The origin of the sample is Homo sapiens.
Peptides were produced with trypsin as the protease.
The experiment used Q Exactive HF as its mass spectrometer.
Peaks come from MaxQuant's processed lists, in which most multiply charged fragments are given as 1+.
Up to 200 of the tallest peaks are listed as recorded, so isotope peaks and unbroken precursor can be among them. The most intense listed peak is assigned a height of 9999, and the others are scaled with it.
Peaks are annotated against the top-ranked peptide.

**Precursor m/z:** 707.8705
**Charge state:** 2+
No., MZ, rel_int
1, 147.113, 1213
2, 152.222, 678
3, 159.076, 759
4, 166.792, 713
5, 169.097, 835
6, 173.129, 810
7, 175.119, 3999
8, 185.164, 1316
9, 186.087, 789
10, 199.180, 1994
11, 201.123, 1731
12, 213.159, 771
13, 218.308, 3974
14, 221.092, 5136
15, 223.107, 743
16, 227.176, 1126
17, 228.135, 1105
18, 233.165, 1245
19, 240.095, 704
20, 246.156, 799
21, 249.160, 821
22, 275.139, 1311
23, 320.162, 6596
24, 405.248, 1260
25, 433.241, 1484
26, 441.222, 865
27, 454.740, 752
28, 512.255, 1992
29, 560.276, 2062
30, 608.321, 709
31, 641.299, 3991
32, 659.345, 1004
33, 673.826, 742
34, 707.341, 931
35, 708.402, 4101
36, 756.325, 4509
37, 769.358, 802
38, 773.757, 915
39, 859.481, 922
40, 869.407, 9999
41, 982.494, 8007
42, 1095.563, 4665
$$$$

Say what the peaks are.
175.119 y1 +R; 441.222 y3 +HE; 512.255 y4 +A; 641.299 y5 +E; 756.325 y6 +D; 869.407 y7 +L; 982.494 y8 +I; 1095.563 y9 +I; 221.092 b2 +YG; 320.162 b3 +V; 433.241 b4 +I; 405.248 a4; 185.164 internal VI-28; 199.180 internal II-28; 213.159 internal VI; 227.176 internal II

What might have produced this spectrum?
YGVIILDEAHER (confidence 99%)

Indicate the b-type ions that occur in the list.
b2, b3 and b4.